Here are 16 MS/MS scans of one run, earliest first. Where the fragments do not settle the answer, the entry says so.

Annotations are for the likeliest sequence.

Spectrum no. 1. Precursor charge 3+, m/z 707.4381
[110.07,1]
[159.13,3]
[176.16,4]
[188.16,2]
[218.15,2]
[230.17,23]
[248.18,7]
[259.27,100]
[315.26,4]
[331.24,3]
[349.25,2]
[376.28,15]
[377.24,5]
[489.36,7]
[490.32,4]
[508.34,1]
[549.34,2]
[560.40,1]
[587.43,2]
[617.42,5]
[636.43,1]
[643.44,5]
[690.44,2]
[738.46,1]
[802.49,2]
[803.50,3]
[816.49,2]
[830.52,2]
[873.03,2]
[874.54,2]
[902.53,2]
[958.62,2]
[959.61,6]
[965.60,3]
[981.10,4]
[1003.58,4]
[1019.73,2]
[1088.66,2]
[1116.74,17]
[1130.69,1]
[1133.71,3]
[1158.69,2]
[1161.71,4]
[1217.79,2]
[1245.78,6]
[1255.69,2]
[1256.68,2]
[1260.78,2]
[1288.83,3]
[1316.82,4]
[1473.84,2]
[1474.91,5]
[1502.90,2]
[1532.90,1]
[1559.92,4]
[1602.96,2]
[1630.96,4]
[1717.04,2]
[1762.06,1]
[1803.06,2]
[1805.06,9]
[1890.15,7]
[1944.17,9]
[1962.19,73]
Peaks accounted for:
376.28 → y1
489.36 → y2
560.40 → y3
617.42 → y4
803.50 → y5
874.54 → y6
1003.58 → y7
1532.90 → y10
587.43 → b1
1116.74 → b4
1245.78 → b5
1316.82 → b6
1502.90 → b7
1559.92 → b8
1630.96 → b9
1217.79 → a5
1288.83 → a6
1474.91 → a7
1602.96 → a9
230.17 → cleaved tag
Peptide call: [TMT6plex]-K[TMT6plex]GK[TMT6plex]DEAWGAIK[TMT6plex] with an M+1 precursor (confidence 99%)

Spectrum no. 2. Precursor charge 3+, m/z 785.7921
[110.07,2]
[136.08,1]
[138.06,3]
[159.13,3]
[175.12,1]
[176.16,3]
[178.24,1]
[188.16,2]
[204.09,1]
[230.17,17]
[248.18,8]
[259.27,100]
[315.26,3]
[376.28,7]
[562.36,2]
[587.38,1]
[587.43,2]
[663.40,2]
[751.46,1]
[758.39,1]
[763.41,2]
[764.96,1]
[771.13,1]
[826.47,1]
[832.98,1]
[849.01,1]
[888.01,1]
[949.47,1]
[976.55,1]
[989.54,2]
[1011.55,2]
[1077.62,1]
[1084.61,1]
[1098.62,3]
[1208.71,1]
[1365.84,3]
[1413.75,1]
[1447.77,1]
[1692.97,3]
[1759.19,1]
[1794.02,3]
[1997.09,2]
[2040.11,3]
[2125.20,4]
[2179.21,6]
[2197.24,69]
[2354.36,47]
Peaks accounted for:
376.28 → y1
562.36 → y2
663.40 → y3
826.47 → y4
989.54 → y5
587.43 → b1
1365.84 → b5
764.96 → b6(2+)
888.01 → b8-H2O(2+)
2354.36 → precursor
136.08 → Y immonium
230.17 → cleaved tag
Peptide call: [TMT6plex]-K[TMT6plex]YK[TMT6plex]EEYYTWK[TMT6plex] with an M+1 precursor (confidence 90%)

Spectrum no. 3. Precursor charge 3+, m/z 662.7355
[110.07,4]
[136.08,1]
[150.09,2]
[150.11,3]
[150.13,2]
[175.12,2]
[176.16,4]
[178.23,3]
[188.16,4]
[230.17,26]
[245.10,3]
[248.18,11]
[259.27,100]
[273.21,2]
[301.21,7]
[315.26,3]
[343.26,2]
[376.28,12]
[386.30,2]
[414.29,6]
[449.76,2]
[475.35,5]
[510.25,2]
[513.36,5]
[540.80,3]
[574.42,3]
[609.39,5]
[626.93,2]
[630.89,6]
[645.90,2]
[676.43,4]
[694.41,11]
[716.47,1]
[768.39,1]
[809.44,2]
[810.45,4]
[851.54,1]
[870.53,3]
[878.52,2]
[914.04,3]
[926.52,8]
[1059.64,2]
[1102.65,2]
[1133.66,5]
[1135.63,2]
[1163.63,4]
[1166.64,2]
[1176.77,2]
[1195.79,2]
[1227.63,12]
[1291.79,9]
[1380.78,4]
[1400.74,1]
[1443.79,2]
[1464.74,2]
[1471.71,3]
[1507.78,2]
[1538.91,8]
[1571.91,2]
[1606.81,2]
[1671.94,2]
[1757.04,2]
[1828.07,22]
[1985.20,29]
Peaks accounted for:
376.28 → y1
694.41 → y5
809.44 → y6
301.21 → b1
414.29 → b2
513.36 → b3
676.43 → b4
645.90 → b8(2+)
273.21 → a1
386.30 → a2
136.08 → Y immonium
230.17 → cleaved tag
810.45 → y6 iso1
Peptide call: [TMT6plex]-AIVYAAK[TMT6plex]N[Deamidated]GGGFK[TMT6plex] with an M+2 precursor (confidence 65%)

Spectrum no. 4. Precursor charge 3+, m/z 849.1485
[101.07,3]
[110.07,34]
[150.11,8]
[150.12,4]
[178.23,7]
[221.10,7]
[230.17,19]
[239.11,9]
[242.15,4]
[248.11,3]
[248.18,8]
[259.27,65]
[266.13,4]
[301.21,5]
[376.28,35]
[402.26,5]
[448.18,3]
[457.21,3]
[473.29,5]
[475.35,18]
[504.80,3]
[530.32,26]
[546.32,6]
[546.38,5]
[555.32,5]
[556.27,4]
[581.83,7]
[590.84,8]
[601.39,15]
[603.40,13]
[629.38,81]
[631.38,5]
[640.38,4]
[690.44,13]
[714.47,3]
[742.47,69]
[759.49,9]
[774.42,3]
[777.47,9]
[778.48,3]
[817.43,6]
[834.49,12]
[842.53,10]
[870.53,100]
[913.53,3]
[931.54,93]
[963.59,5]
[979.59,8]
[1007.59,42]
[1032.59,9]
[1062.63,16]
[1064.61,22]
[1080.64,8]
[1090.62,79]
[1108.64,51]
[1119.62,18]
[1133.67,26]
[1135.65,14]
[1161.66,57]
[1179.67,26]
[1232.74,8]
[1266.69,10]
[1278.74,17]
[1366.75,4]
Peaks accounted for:
376.28 → y1
475.35 → y2
546.38 → y3
603.40 → y4
690.44 → y5
777.47 → y6
834.49 → y7
931.54 → y8
1032.59 → y9
1119.62 → y10
1266.69 → y11
301.21 → b1
402.26 → b2
473.29 → b3
530.32 → b4
629.38 → b5
742.47 → b6
870.53 → b7
1007.59 → b8
1108.64 → b9
1179.67 → b10
1278.74 → b11
913.53 → y8-H2O
1090.62 → b9-H2O
1161.66 → b10-H2O
601.39 → a5
714.47 → a6
842.53 → a7
979.59 → a8
1080.64 → a9
221.10 → internal HT-H2O
239.11 → internal HT
242.15 → internal IQ
266.13 → internal QH
457.21 → internal PGSSGA
101.07 → Q immonium
110.07 → H immonium
230.17 → cleaved tag
Peptide call: [TMT6plex]-ATAGVIQHTAVFSTPGSSGAVK[TMT6plex] with an M+1 precursor (confidence 99%)

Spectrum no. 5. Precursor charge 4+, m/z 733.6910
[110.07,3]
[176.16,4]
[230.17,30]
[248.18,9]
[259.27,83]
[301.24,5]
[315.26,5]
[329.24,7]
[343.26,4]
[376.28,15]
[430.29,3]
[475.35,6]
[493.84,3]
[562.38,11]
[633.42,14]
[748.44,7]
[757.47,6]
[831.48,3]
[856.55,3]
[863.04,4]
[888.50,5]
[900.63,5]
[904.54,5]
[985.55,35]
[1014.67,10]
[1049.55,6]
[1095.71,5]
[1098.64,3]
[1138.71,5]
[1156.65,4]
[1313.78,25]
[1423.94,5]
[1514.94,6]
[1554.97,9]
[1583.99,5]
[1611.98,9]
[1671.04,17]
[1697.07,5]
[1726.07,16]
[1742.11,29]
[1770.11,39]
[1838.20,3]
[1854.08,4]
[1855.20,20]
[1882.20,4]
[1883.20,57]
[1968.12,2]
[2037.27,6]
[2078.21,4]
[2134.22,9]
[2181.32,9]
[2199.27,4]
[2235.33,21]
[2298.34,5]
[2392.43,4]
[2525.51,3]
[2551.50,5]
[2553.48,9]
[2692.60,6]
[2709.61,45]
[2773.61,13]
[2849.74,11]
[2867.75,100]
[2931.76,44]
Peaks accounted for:
376.28 → y1
475.35 → y2
562.38 → y3
633.42 → y4
748.44 → y5
1049.55 → y8
343.26 → b1
430.29 → b2
900.63 → b4
1014.67 → b5
1313.78 → b8
1671.04 → b9
1770.11 → b10
1883.20 → b11
2037.27 → b13
831.48 → y6-CH4SO
888.50 → y7-CH4SO
985.55 → y8-CH4SO
1098.64 → y9-CH4SO
1554.97 → y11-CH4SO
1854.08 → y14-CH4SO
1968.12 → y15-CH4SO
2525.51 → y18-CH4SO
2235.33 → b15-CH4SO
315.26 → a1
1742.11 → a10
1855.20 → a11
230.17 → cleaved tag
Peptide call: [TMT6plex]-ISIK[TMT6plex]NPSDK[TMT6plex]VLPGM[Oxidation]N[Deamidated]ASVK[TMT6plex] (confidence 80%); else [TMT6plex]-ISIK[TMT6plex]NPSDK[TMT6plex]VLP[Oxidation]GMN[Deamidated]ASVK[TMT6plex] (confidence 15%)
Same sequence; the site is what is uncertain.

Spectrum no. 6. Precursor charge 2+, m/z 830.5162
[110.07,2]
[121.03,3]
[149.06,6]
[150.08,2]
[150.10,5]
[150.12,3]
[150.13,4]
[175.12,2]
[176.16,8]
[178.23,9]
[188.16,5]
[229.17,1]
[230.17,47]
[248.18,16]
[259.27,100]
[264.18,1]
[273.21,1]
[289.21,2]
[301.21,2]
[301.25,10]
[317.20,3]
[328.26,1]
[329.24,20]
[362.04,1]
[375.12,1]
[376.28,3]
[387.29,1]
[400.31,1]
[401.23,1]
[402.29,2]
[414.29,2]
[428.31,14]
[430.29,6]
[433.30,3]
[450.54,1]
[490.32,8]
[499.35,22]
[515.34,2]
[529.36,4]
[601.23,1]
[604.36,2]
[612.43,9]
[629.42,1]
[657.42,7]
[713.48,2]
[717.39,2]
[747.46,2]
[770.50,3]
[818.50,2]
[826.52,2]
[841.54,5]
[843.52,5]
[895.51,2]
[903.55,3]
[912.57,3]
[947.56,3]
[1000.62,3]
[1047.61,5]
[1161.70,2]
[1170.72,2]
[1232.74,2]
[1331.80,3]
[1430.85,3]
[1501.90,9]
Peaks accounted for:
376.28 → y1
490.32 → y2
604.36 → y3
903.55 → y6
317.20 → b1
430.29 → b2
529.36 → b3
657.42 → b4
843.52 → b6
289.21 → a1
402.29 → a2
629.42 → a4
230.17 → cleaved tag
Peptide call: [TMT6plex]-SLVQVSVINNK[TMT6plex] with an M+1 precursor (confidence 90%)

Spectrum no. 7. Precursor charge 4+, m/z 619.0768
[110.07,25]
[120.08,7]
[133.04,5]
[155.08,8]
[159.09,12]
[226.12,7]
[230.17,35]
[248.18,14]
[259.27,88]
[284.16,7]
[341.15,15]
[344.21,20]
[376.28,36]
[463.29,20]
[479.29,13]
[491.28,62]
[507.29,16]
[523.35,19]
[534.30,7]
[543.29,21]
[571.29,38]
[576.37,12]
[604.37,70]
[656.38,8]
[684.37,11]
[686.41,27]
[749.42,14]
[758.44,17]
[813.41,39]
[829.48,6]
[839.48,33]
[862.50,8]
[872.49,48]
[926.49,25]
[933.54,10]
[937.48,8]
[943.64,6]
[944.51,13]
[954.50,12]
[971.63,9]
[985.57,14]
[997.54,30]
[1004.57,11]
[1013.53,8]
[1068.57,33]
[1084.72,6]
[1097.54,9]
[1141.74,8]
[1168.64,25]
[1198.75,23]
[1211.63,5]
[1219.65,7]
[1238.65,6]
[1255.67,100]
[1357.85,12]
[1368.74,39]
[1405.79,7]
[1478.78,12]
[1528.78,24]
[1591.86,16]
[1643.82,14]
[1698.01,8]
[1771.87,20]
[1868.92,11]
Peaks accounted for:
376.28 → y1
839.48 → y4
954.50 → y5
534.30 → y6(2+)
1168.64 → y7
1255.67 → y8
1528.78 → y10
1643.82 → y11
1771.87 → y13
1868.92 → y14
344.21 → b1
491.28 → b2
604.37 → b3
758.44 → b5
829.48 → b6
944.51 → b7
937.48 → y5-NH3
1238.65 → y8-NH3
926.49 → b7-H2O
463.29 → a2
576.37 → a3
155.08 → internal PG
226.12 → internal PGA
341.15 → internal PGAD
120.08 → F immonium
133.04 → C(cam) immonium
230.17 → cleaved tag
Peptide call: [TMT6plex]-NFLPGADC[Carbamidomethyl]LSTIDC[Carbamidomethyl]FRK[TMT6plex] with an M+1 precursor (confidence 99%)

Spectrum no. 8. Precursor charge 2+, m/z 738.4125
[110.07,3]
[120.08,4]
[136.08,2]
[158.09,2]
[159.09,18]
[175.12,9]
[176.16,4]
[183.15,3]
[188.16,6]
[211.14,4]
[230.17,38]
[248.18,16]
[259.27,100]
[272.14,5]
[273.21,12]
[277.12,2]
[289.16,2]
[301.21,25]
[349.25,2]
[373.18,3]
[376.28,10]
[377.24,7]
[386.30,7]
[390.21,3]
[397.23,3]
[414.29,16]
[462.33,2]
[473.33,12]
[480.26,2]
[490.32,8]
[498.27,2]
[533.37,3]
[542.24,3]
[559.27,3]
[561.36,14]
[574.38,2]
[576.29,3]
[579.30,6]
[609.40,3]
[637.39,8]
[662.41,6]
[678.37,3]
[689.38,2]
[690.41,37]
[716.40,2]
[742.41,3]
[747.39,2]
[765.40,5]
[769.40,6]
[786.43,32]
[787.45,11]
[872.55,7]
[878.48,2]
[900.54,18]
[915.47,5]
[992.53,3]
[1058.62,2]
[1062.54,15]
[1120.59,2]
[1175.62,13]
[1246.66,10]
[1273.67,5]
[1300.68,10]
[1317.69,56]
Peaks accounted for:
175.12 → y1
289.16 → y2
390.21 → y3
576.29 → y4
689.38 → y5
786.43 → y6
915.47 → y7
1062.54 → y8
1175.62 → y9
301.21 → b1
414.29 → b2
561.36 → b3
690.41 → b4
787.45 → b5
900.54 → b6
158.09 → y1-NH3
272.14 → y2-NH3
373.18 → y3-NH3
559.27 → y4-NH3
769.40 → y6-NH3
273.21 → a1
386.30 → a2
533.37 → a3
662.41 → a4
872.55 → a6
183.15 → internal PL-CO
211.14 → internal PL
277.12 → internal FE
397.23 → internal PLW
498.27 → internal PLWT
120.08 → F immonium
159.09 → W immonium
230.17 → cleaved tag
Peptide call: [TMT6plex]-AIFEPLWTNR (confidence 99%)

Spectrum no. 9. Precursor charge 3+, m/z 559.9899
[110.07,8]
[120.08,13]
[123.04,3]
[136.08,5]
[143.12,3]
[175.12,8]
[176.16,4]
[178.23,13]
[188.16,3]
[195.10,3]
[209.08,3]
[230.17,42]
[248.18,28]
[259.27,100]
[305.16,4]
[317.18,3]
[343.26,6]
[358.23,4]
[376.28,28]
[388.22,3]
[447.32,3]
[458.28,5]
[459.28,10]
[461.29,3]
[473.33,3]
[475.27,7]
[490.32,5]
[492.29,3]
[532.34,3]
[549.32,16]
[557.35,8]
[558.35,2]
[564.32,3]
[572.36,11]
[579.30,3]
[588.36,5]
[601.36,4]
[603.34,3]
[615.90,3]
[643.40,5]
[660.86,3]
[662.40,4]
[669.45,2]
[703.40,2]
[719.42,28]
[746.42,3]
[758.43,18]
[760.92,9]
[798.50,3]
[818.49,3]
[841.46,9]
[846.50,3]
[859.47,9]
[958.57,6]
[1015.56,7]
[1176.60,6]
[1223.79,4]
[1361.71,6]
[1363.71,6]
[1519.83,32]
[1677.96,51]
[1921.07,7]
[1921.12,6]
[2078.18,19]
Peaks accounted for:
175.12 → y1
492.29 → y4
549.32 → y5
662.40 → y6
719.42 → y7
818.49 → y8
358.23 → b1
459.28 → b2
572.36 → b3
643.40 → b4
758.43 → b5
859.47 → b6
1015.56 → b8
305.16 → y2-NH3
475.27 → y4-NH3
841.46 → b6-H2O
120.08 → F immonium
230.17 → cleaved tag
Peptide call: [TMT6plex]-QTIADTVGIGGIFR with an M+1 precursor (confidence 99%)

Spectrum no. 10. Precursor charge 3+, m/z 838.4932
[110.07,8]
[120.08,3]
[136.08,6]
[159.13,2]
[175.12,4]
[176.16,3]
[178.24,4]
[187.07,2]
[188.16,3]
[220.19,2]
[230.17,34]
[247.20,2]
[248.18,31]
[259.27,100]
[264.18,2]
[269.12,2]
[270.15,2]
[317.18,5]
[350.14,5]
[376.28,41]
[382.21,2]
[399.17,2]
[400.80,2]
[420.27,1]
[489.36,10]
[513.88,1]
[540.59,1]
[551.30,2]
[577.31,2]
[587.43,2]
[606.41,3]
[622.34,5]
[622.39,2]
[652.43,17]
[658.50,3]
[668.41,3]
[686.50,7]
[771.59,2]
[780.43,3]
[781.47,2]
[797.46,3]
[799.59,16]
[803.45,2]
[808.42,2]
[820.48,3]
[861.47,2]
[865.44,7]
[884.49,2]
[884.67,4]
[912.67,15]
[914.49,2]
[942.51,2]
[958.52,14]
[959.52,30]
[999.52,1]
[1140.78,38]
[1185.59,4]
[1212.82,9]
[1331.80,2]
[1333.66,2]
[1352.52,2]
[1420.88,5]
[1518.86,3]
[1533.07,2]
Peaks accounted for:
175.12 → y1
577.31 → y5
861.47 → y8
958.52 → y9
587.43 → b1
686.50 → b2
799.59 → b3
912.67 → b4
1140.78 → b6
606.41 → b7(2+)
658.50 → a2
771.59 → a3
884.67 → a4
269.12 → internal PGN
382.21 → internal PGNL
230.17 → cleaved tag
959.52 → y9 iso1
Peptide call: [TMT6plex]-K[TMT6plex]VLLIDAVQDPGNLGTMIR with an M+2 precursor (confidence 65%); else [TMT6plex]-K[TMT6plex]VLLIDAVQ[Deamidated]DPGNLGTMIR with an M+1 precursor (confidence 35%)
Deamidation and a 13C precursor both add about 1 Da.

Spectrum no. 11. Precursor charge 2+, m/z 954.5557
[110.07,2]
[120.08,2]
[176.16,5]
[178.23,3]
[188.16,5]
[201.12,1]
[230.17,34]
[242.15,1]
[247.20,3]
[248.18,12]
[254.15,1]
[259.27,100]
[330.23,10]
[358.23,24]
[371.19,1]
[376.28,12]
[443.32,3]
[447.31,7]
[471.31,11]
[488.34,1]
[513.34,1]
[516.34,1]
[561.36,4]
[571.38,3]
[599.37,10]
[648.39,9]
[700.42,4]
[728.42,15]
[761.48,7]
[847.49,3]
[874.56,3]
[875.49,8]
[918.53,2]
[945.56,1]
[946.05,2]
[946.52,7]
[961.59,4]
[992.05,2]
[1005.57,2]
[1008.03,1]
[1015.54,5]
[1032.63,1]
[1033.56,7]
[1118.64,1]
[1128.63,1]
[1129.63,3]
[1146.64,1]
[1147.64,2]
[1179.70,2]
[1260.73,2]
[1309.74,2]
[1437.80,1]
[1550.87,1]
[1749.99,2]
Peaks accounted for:
376.28 → y1
447.31 → y2
561.36 → y3
648.39 → y4
761.48 → y5
874.56 → y6
961.59 → y7
1032.63 → y8
1179.70 → y9
358.23 → b1
471.31 → b2
599.37 → b3
728.42 → b4
875.49 → b5
946.52 → b6
1033.56 → b7
1146.64 → b8
1015.54 → b7-H2O
1128.63 → b8-H2O
330.23 → a1
443.32 → a2
571.38 → a3
700.42 → a4
847.49 → a5
918.53 → a6
1005.57 → a7
1118.64 → a8
201.12 → internal SI
242.15 → internal LQ
371.19 → internal LQE
120.08 → F immonium
230.17 → cleaved tag
1129.63 → b8-H2O iso1
1147.64 → b8 iso1
Peptide call: [TMT6plex]-QLQEFASILSNAK[TMT6plex] with an M+1 precursor (confidence 99%)

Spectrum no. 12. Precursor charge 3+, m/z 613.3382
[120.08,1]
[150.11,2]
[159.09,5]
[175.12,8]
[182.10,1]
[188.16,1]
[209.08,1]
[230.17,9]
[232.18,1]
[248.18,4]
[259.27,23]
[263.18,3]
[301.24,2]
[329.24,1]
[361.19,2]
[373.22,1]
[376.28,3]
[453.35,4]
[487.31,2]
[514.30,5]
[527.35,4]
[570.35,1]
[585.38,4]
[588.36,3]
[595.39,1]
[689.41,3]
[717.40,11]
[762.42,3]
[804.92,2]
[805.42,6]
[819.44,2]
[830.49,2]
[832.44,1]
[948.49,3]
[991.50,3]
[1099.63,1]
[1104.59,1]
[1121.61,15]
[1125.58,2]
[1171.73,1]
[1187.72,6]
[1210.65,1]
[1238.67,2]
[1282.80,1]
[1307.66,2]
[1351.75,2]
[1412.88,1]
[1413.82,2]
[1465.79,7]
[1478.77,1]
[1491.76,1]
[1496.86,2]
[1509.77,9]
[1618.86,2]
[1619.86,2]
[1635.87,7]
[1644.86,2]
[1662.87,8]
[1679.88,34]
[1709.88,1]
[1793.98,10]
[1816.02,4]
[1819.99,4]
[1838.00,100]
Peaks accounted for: nothing assigned
Peptide call: unassigned

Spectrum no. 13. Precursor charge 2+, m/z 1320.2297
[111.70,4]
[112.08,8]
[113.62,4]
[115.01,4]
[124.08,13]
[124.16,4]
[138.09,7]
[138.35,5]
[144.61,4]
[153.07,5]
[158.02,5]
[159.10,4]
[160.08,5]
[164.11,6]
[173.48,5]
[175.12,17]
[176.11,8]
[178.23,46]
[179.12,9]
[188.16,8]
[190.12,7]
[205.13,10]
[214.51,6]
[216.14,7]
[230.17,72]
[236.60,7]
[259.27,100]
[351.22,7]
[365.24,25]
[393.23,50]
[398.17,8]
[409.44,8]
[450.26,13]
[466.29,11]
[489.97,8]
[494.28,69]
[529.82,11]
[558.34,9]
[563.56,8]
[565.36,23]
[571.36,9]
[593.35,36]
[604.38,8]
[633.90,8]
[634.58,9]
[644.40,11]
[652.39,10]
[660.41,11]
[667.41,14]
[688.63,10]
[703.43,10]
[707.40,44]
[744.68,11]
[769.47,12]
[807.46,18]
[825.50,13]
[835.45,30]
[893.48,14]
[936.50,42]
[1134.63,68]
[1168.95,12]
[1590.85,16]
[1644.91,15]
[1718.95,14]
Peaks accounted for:
175.12 → y1
558.34 → y5
1134.63 → y10
393.23 → b1
494.28 → b2
593.35 → b3
707.40 → b4
835.45 → b5
936.50 → b6
365.24 → a1
466.29 → a2
565.36 → a3
807.46 → a5
230.17 → cleaved tag
Peptide call: [TMT6plex]-YTVNQTIGLAVDSVNIYVQGVR with an M+1 precursor (confidence 90%)

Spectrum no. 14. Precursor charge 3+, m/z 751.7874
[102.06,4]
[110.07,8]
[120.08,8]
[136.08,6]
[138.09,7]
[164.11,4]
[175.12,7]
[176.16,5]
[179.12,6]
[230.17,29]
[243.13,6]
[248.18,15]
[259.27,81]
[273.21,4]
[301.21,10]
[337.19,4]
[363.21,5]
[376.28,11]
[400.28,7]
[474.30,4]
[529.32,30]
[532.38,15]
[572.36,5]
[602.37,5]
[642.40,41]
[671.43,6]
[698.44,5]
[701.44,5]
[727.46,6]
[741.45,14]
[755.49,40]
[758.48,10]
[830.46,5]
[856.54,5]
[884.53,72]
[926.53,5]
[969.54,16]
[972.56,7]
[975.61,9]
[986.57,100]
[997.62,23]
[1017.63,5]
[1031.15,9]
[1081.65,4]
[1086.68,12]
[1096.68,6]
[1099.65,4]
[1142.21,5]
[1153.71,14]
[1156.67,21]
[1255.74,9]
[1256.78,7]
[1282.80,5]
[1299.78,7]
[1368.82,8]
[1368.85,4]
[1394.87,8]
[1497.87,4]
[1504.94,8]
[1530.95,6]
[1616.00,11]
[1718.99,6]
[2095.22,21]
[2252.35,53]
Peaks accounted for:
175.12 → y1
532.38 → y2
758.48 → y4
986.57 → y6
1099.65 → y7
1156.67 → y8
1255.74 → y9
1368.82 → y10
1497.87 → y11
301.21 → b1
400.28 → b2
529.32 → b3
642.40 → b4
755.49 → b5
884.53 → b6
997.62 → b7
1096.68 → b8
1153.71 → b9
741.45 → y4-NH3
969.54 → y6-NH3
273.21 → a1
856.54 → a6
2252.35 → precursor
243.13 → internal EL
102.06 → E immonium
230.17 → cleaved tag
Peptide call: [TMT6plex]-AVELLELVGIPMPEK[TMT6plex]R with an M+1 precursor (confidence 99%)

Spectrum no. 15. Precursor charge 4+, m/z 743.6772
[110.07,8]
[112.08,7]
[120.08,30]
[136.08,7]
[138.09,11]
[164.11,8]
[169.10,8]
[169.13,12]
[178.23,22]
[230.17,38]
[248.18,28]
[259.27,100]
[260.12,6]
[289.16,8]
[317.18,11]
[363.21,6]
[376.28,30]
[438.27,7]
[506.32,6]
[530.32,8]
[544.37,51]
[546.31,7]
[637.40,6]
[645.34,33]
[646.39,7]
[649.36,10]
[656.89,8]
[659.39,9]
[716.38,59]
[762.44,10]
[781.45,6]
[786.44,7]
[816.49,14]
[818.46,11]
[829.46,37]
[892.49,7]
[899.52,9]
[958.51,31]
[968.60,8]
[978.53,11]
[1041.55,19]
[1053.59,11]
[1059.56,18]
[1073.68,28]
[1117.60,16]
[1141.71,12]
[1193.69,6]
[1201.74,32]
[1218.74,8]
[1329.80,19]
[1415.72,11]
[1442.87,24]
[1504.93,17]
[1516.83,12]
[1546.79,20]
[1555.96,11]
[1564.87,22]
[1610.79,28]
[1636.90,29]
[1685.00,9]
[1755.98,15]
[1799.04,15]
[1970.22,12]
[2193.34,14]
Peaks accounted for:
376.28 → y1
544.37 → y3
659.39 → y4
1073.68 → y6
1201.74 → y7
1329.80 → y8
1442.87 → y9
1555.96 → y10
1685.00 → y11
1799.04 → y12
530.32 → b3
645.34 → b4
716.38 → b5
829.46 → b6
958.51 → b7
1059.56 → b8
1415.72 → b11
656.89 → y8-NH3(2+)
1041.55 → b8-H2O
169.10 → internal PA
230.17 → cleaved tag
Peptide call: [TMT6plex]-NVSDALETLNELLQQGK[TMT6plex]DPAK[TMT6plex] with an M+1 precursor (confidence 99%)

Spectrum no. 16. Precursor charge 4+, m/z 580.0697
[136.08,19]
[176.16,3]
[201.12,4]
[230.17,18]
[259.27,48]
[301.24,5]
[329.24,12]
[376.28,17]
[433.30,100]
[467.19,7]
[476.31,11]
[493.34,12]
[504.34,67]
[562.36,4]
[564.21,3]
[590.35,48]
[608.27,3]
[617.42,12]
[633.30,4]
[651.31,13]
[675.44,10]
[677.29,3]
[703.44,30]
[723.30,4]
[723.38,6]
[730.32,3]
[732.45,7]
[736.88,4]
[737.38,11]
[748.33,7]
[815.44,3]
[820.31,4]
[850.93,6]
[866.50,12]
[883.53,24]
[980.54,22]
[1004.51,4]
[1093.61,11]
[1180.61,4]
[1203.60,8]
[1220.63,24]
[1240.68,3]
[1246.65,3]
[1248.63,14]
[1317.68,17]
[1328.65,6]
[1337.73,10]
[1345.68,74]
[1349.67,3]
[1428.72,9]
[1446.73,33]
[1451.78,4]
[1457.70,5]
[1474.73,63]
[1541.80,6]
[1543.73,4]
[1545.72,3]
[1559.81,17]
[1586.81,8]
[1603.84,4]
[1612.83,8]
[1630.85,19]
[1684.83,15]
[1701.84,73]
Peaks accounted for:
376.28 → y1
433.30 → y2
504.34 → y3
617.42 → y4
732.45 → y5
1093.61 → y8
1240.68 → y9
1337.73 → y10
1451.78 → y11
329.24 → b1
476.31 → b2
590.35 → b3
703.44 → b4
866.50 → b5
980.54 → b6
301.24 → a1
562.36 → a3
675.44 → a4
136.08 → Y immonium
230.17 → cleaved tag
Peptide call: [TMT6plex]-VFNLYNPFPEIDIAGK[TMT6plex] with a sodium ion in place of a proton (+21.982 Da); the site is not settled (confidence 90%)

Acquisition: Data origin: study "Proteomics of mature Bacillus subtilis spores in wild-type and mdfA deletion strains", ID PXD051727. Sample species: Bacillus subtilis PY79. Experimental condition: strain: PY79; material: mature spores; extract: high pH reversed-phase peptide fraction; fraction: 7. Cleavage enzyme: trypsin. The mass spectrometer was Orbitrap Fusion.